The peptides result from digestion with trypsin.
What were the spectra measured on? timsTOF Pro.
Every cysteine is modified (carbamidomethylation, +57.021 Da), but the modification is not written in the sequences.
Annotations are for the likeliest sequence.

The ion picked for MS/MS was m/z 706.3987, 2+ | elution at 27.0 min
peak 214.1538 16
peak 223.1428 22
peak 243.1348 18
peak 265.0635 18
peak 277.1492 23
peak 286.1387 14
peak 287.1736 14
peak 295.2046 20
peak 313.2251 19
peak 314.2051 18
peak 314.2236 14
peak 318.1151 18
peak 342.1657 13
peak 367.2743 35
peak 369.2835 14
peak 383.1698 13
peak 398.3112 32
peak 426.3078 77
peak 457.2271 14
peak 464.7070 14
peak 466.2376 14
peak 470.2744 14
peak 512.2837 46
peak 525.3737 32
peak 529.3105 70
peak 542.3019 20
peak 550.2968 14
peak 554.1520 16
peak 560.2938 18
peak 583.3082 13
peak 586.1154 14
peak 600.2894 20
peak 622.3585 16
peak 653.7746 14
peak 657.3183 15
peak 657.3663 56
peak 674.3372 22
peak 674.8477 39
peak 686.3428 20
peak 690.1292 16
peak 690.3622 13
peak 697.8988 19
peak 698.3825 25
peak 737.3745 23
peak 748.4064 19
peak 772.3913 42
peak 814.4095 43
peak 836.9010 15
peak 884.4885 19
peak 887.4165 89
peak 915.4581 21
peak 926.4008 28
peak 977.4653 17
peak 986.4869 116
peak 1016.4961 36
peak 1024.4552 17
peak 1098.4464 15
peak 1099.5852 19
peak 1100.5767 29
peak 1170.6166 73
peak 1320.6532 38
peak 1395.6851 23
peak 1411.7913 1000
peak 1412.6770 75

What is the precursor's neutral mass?
First m/z − 1.00728, then × 2: 1410.783 Da.

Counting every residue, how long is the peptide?
13 amino acid residues.

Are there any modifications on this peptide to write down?
No modifications to list.

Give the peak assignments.
y5 529.3105, y6 +Q 657.3663, y7 +D 772.3913, y8 +D 887.4165, y9 +V 986.4869, y10 +I 1099.5852, y10++ 550.2968, y11 +A 1170.6166, b3 +KLA 313.2251, b4 +I 426.3078, b5 +V 525.3737, y5-NH3 512.2837, a4 398.3112, prec-NH3++ 697.8988, prec 1411.7913

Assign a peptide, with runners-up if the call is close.
KLAIVDDQPGVTR
Match confidence: firm
Alternatives: n/a

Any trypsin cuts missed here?
1; cleavage was missed after K1.

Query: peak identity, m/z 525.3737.
The annotation at m/z 525.3737 is b5, which stands for the first 5 residues (KLAIV), charge 1+.